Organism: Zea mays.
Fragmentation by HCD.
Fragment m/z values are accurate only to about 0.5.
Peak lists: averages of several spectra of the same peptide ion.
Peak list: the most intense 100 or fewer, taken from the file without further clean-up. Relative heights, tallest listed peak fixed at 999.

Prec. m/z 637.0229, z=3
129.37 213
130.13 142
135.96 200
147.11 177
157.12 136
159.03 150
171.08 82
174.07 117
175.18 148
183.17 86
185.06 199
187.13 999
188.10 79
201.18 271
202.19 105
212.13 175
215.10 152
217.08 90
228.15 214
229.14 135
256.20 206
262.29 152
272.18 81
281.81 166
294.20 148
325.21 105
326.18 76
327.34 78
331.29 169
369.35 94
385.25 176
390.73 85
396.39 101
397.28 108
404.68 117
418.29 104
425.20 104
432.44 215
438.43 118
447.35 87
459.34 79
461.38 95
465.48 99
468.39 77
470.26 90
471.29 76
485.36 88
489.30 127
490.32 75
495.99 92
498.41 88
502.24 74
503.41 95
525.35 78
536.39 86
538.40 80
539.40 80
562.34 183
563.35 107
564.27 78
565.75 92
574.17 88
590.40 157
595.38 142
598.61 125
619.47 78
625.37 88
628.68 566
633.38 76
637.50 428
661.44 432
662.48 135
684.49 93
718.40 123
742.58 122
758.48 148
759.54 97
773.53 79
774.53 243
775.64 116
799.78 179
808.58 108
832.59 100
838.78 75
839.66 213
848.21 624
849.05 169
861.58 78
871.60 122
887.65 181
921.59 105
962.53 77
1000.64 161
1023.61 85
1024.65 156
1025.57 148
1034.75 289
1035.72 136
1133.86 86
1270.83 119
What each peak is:
187.13 → a2
848.21 → y17^2+
661.44 → y7
1034.75 → y10
774.53 → y8
887.65 → y9
799.78 → y16^2+
147.11 → y1
331.29 → y7^2+
590.40 → y6
262.29 → y2
758.48 → b8-H2O
1035.72 → y10 iso1
662.48 → y7 iso1
489.30 → y5
742.58 → y15^2+
1270.83 → y12
438.43 → b9^2+
775.64 → y8 iso1
418.29 → y4
Matches:
  TIPNGGVHVFILATAGVDK, probability 99%
Chemical formula: C87H141N23O25; Intensity explained: 32%; Cleavages seen: 13 of 18; Order taken from the database: T1-I2, G5-V7, H8-V9, G16-V17